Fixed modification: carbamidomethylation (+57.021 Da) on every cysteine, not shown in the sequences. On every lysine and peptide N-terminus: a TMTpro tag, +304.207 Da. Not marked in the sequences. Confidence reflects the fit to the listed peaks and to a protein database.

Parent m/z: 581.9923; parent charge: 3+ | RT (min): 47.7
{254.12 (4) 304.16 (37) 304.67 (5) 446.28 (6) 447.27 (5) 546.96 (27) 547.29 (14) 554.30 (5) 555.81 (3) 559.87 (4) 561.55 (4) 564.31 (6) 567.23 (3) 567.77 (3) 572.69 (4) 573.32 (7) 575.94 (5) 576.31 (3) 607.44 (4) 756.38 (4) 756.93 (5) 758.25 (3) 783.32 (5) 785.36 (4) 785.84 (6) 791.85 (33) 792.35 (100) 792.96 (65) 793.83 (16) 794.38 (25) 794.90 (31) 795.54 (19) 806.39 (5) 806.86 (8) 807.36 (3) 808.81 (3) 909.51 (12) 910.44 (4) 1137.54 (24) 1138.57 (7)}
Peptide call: AGTNWSTDKR
Reliability: 90%
PTMs: only the fixed ones; Chemical formula: C63[13C]14H124N18[15N]4O23; Error: -0.6 ppm; Bonds covered: 2 of 9; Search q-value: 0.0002; Protein's organism: Streptomyces formicae; Order not shown by the fragments: A1-D8
Identified fragments:
{254.12 (4) [?] 304.16 (37) [y5+++ or y2++] 304.67 (5) [?] 446.28 (6) [?] 447.27 (5) [?] 546.96 (27) [?] 547.29 (14) [?] 554.30 (5) [?] 555.81 (3) [?] 559.87 (4) [?] 561.55 (4) [?] 564.31 (6) [?] 567.23 (3) [?] 567.77 (3) [?] 572.69 (4) [?] 573.32 (7) [?] 575.94 (5) [?] 576.31 (3) [?] 607.44 (4) [y2] 756.38 (4) [?] 756.93 (5) [?] 758.25 (3) [?] 783.32 (5) [?] 785.36 (4) [b9++] 785.84 (6) [?] 791.85 (33) [?] 792.35 (100) [?] 792.96 (65) [?] 793.83 (16) [?] 794.38 (25) [?] 794.90 (31) [?] 795.54 (19) [?] 806.39 (5) [?] 806.86 (8) [?] 807.36 (3) [?] 808.81 (3) [?] 909.51 (12) [?] 910.44 (4) [?] 1137.54 (24) [b8] 1138.57 (7) [b8 isotope]}

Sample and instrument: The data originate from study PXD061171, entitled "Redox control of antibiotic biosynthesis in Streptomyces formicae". Sample origin: Streptomyces formicae. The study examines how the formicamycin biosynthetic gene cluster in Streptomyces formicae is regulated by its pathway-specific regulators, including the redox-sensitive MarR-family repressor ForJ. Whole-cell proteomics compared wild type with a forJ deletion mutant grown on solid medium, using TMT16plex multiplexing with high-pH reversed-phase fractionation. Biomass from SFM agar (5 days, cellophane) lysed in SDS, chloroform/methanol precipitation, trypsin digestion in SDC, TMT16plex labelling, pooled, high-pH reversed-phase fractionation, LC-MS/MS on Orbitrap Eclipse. Conditions of this sample: material: whole-cell biomass; medium: SFM agar; time: 5 days growth. Proteins were subjected to digestion with trypsin. Tandem mass spectra were obtained on Orbitrap Eclipse by means of CID fragmentation. Fragment m/z values are accurate only to about 0.5.